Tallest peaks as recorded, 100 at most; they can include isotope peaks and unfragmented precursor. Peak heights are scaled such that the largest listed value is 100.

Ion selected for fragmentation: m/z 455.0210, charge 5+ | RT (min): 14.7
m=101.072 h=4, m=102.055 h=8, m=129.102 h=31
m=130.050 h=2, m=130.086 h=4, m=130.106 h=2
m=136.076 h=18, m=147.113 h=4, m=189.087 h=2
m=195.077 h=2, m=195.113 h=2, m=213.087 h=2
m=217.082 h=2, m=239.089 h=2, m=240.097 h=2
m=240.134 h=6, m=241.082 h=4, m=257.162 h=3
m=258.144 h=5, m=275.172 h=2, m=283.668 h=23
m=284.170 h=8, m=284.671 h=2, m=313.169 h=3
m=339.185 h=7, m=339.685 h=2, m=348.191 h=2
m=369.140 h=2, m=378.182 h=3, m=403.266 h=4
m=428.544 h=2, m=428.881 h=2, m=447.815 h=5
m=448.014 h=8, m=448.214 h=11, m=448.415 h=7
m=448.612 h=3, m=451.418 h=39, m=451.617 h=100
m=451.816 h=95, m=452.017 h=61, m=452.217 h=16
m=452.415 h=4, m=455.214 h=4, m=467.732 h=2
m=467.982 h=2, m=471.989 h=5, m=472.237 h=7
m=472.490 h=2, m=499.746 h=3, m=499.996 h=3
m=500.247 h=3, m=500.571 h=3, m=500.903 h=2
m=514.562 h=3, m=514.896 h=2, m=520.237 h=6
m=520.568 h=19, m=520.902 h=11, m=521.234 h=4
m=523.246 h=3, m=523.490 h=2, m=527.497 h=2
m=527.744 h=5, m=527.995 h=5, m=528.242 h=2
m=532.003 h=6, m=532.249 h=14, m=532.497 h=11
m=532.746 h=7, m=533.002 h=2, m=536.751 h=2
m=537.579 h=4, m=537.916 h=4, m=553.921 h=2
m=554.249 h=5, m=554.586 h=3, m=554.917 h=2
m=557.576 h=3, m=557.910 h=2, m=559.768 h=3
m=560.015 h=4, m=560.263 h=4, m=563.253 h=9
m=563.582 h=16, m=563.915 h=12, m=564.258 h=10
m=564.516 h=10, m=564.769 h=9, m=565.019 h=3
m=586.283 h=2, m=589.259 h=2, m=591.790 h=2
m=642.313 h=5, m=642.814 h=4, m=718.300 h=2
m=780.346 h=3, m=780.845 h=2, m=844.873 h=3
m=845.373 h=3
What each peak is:
147.113,y1
275.172,y2
403.266,y3
283.668,y4^2
348.191,y5^2
591.790,y9^2
642.313,y10^2
428.544,y10^3
500.571,y12^3
586.283,y14^3
129.102,y1-H2O
130.086,y1-NH3
257.162,y2-H2O
258.144,y2-NH3
339.185,y5-H2O^2
240.097,b2-H2O
241.082,b2-NH3
369.140,b3-H2O
313.169,b5-H2O^2
378.182,b6-NH3^2
780.346,b13-NH3^2
844.873,b14-NH3^2
101.072,a1
451.418,prec-H2O^5
451.617,prec-NH3^5
102.055,immonium E
136.076,immonium Y
130.106,y1-H2O isotope
284.170,y4^2 isotope
284.671,y4^2 2nd isotope
339.685,y5-H2O^2 isotope
428.881,y10^3 isotope
451.816,prec-NH3^5 isotope
452.017,prec-NH3^5 2nd isotope
452.217,prec-NH3^5 3rd isotope
500.903,y12^3 isotope
642.814,y10^2 isotope
780.845,b13-NH3^2 isotope
845.373,b14-NH3^2 isotope
Call: QEEKKESETSREDEYKQK
Assignment confidence: 99%
Chemical formula: C93H151N27O39 | Theoretical neutral mass: 2270.0662 Da | Mass error: +1.0 ppm | Matched intensity: 62% | Cleavages seen: 9 of 17 | Protein: Protein phosphatase 1 regulatory subunit 12A (PPP1R12A, O14974)

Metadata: Sample species: Homo sapiens. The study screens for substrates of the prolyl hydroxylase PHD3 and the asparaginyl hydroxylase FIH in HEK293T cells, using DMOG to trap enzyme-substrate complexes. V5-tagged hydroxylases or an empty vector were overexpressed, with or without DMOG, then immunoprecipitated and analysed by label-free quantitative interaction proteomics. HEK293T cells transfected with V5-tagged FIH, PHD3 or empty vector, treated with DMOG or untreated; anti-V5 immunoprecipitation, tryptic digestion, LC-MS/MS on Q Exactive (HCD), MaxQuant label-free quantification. Sample details: strain: HEK293T; medium: DMEM with 10% fetal calf serum and 2 mM glutamine; method: Q Exactive, HCD, label-free. Enzyme used for proteolysis: trypsin. The peptide ions were fragmented by HCD.